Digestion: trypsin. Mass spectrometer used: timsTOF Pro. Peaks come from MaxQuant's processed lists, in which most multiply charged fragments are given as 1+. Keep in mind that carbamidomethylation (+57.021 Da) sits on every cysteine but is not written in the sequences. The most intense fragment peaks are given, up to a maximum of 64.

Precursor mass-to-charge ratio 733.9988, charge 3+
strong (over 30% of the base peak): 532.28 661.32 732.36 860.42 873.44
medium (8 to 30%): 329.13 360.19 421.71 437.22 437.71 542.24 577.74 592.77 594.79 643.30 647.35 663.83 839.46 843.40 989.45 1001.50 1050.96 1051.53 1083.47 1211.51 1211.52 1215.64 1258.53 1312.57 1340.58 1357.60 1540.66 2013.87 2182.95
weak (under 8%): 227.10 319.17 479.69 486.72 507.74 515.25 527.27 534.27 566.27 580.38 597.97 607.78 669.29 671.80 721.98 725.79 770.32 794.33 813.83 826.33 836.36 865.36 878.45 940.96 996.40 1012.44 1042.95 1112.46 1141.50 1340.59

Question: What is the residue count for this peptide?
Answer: Its length is 20 residues.

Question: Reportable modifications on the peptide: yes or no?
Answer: No reportable modification.

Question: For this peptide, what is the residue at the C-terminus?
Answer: R, arginine.

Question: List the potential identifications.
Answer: VSCFYHAFAGAEQAETAANR
Confidence: secure, 99%
Close rivals: none in contention

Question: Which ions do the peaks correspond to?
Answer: 360.19 = y3, 532.28 = y5, 661.32 = y6, 732.36 = y7, 860.42 = y8, 989.45 = y9, 594.79 = y12²⁺, 2013.87 = y18, 1050.96 = y19²⁺, 794.33 = b6, 865.36 = b7, 1012.44 = b8, 1083.47 = b9, 542.24 = b9²⁺, 1211.52 = b11, 1340.58 = b12, 770.32 = b14²⁺, 515.25 = y5-NH3, 643.30 = y6-H2O, 843.40 = y8-NH3, 421.71 = y8-H2O²⁺, 486.72 = y9-NH3²⁺, 329.13 = b3-H2O, 826.33 = b15-NH3²⁺, 1312.57 = a12

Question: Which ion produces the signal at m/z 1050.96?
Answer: The m/z 1050.96 peak is y19²⁺, meaning the last 19 residues (SCFYHAFAGAEQAETAANR), charge 2+.